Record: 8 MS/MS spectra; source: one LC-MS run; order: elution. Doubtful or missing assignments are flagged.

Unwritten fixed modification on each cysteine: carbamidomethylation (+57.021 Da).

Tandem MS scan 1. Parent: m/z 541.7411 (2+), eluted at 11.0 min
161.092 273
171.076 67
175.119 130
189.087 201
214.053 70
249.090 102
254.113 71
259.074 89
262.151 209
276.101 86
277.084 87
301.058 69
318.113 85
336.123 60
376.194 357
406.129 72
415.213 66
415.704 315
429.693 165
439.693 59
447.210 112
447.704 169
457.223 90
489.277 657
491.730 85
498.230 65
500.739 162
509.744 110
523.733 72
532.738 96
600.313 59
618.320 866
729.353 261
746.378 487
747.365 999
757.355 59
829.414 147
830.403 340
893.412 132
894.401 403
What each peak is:
175.12: y1 +R
262.15: y2 +S
376.19: y3 +N
489.28: y4 +L
618.32: y5 +E
747.37: y6 +Q[Deamidated]
894.40: y7 +M[Oxidation]
447.70: y7++
498.23: y8++ +T
189.09: b2 +ST
336.12: b3 +M[Oxidation]
600.31: y5-H2O
729.35: y6-H2O
830.40: y7-CH4SO
415.70: y7-CH4SO++
171.08: b2-H2O
318.11: b3-H2O
161.09: a2
509.74: precursor-CH4SO++
532.74: precursor-H2O++
249.09: TM[Oxidation] internal
277.08: M[Oxidation]Q[Deamidated] internal
406.13: M[Oxidation]Q[Deamidated]E internal
Suggested sequence: STM[Oxidation]Q[Deamidated]ELNSR
Certainty: 99%
Competing matches: none in contention
Matched intensity: 75%

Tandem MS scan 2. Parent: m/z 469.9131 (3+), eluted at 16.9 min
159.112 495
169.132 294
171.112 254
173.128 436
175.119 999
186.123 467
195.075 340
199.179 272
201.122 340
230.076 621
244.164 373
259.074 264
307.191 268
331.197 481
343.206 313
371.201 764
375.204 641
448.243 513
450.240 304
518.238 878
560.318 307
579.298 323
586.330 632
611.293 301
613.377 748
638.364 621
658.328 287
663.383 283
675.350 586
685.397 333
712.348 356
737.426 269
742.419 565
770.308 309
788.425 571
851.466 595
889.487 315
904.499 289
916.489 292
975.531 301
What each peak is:
586.33: y5
685.40: y6 +V
343.21: y6++
742.42: y7 +G
889.49: y8 +F
371.20: b3 +RDV
518.24: b4 +M[Oxidation]
201.12: y2-NH3
658.33: b6-CH4SO
448.24: precursor-CH4SO+++
Suggested sequence: RDVM[Oxidation]FGVDRPAK as its M+1 isotope
Certainty: 85%
Competing matches: none in contention
Matched intensity: 28%

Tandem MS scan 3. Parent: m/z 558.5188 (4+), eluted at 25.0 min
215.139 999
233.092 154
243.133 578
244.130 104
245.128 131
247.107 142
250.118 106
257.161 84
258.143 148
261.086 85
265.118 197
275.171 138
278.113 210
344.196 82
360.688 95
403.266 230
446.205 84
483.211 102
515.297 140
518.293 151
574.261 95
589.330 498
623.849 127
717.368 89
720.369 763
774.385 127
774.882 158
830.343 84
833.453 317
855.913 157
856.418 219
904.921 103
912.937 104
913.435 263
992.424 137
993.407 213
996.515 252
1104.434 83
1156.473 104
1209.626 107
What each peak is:
275.17: y2 +QK
403.27: y3 +K
518.29: y4 +D
589.33: y5 +A
720.37: y6 +M
360.69: y6++
833.45: y7 +I
996.52: y8 +Y
1209.63: y10 +NV
717.37: y12++ +SH
774.39: y13++ +N
855.91: y14++ +Y
912.94: y15++ +N
243.13: b2 +LE
257.16: y2-H2O
258.14: y2-NH3
215.14: a2
244.13: DK internal
250.12: YN-CO internal
278.11: YN internal
446.21: MADK internal
774.88: y13++ iso1
856.42: y14++ iso1
913.44: y15++ iso1
Suggested sequence: LEYNYNSHNVYIMADKQK as its M+1 isotope
Certainty: 75%
Competing matches: LEYN[Deamidated]YNSHNVYIMADKQK, probability 10%

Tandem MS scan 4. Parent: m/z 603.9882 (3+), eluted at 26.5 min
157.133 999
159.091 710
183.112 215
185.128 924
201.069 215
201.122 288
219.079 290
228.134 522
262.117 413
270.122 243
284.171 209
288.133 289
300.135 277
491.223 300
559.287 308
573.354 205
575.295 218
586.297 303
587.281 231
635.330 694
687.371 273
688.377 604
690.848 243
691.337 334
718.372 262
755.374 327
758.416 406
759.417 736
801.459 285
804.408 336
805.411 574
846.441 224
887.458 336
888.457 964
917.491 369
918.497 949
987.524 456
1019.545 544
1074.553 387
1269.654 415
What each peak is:
284.17: y2 +HK
575.30: y4 +QY
688.38: y5 +L
801.46: y6 +L
1269.65: y10
635.33: y10++
185.13: b2 +AL
690.85: y11-H2O++
691.34: y11-NH3++
755.37: y12-NH3++
804.41: y13-H2O++
157.13: a2
Suggested sequence: ALVQEPENQLLQYHK
Certainty: 90%
Competing matches: none in contention
Matched intensity: 33%

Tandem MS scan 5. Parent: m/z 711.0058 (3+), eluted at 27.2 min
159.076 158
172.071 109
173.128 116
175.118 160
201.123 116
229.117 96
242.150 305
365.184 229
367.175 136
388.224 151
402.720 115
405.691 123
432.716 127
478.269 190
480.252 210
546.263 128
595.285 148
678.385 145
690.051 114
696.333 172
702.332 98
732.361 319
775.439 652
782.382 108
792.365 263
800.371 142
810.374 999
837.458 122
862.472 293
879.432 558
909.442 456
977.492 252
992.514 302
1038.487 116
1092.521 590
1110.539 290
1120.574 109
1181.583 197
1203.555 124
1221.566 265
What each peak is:
365.18: y3 +SMK
478.27: y4 +L
678.39: y6 +TV
775.44: y7 +P
388.22: y7++
862.47: y8 +S
977.49: y9 +D
1092.52: y10 +D
1221.57: y11 +E
159.08: b2 +SA
367.18: b4 +AH
480.25: b5 +I
595.29: b6 +D
696.33: b7 +T
810.37: b8 +N
405.69: b8++
909.44: b9 +V
1038.49: b10 +E
1203.56: y11-H2O
792.37: b8-H2O
782.38: a8
173.13: TV-CO internal
201.12: TV internal
229.12: ID internal
Suggested sequence: SAAHIDTNVEDDSPTVLSMK as its M+1 isotope
Certainty: 99%
Competing matches: none in contention
Matched intensity: 66%

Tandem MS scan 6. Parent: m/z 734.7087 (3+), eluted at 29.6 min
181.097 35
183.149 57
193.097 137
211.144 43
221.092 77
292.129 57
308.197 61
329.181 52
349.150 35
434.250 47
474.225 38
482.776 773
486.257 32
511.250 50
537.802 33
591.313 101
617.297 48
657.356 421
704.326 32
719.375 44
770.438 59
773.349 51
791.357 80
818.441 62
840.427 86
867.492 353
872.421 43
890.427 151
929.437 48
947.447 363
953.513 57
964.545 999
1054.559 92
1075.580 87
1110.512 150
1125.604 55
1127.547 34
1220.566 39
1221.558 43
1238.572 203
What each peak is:
657.36: y6
329.18: y6++
770.44: y7 +L
867.49: y8 +P
434.25: y8++
964.55: y9 +P
482.78: y9++
486.26: b4
617.30: b5 +M
704.33: b6 +S
791.36: b7 +S
890.43: b8 +V
947.45: b9 +G
474.23: b9++
1110.51: b10 +Y
1238.57: b11 +Q
1075.58: y10-NH3
537.80: y10-H2O++
773.35: b7-H2O
872.42: b8-H2O
929.44: b9-H2O
1220.57: b11-H2O
183.15: PL-CO internal
193.10: GY-CO internal
211.14: PL internal
221.09: GY internal
292.13: YQ internal
308.20: PPL internal
349.15: GYQ internal
511.25: PADQV internal
591.31: PPLPAD internal
Suggested sequence: KELDMSSVGYQPPLPADQVK
Certainty: 75%
Competing matches: none in contention

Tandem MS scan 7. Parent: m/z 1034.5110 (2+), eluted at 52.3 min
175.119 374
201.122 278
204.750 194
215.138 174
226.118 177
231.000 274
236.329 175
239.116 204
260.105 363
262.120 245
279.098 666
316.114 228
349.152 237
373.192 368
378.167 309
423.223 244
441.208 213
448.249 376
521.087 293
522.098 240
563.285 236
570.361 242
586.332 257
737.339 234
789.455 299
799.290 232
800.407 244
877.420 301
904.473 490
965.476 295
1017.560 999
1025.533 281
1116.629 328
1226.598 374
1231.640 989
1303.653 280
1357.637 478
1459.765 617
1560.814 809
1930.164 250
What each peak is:
175.12: y1 +R
448.25: y4 +TAT
563.29: y5 +D
789.46: y7 +LL
904.47: y8 +D
1017.56: y9 +L
1116.63: y10 +V
1459.77: y13 +DID
1560.81: y14 +T
279.10: b2 +YD
378.17: b3 +V
Suggested sequence: YDVETDIDVLDLLDTATR as its M+1 isotope
Certainty: 99%
Competing matches: none in contention
Matched intensity: 40%

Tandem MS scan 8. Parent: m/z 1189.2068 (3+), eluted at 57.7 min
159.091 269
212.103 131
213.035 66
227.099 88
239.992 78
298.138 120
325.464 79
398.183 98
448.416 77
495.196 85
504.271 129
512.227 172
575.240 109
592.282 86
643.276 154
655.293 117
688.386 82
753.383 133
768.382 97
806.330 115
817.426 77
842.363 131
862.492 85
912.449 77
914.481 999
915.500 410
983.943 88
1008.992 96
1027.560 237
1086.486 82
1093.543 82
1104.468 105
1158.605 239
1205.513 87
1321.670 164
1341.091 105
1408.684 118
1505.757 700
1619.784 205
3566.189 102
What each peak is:
504.27: y4
688.39: y6 +AI
817.43: y7 +E
914.48: y8 +P
1027.56: y9 +L
1158.61: y10 +M
1321.67: y11 +Y
1408.68: y12 +S
1505.76: y13 +P
753.38: y13++
1619.78: y14 +N
1008.99: y17++ +PNW
842.36: b7
1205.51: b10 +AYE
212.10: PN internal
298.14: PEA internal
398.18: PNW internal
512.23: PNWN internal
592.28: PSYML internal
655.29: PEAIED internal
159.09: immonium W
Suggested sequence: STFDDLYAYEIDDPNWNPSYMLPEAIEDLK as its M+1 isotope
Certainty: 90%
Competing matches: none in contention
Matched intensity: 68%

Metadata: The sample was prepared from Nicotiana benthamiana. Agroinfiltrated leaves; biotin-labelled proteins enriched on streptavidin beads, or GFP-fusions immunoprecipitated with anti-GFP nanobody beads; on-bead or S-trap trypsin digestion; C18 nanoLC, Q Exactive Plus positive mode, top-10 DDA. Protease used: trypsin. These are HCD spectra.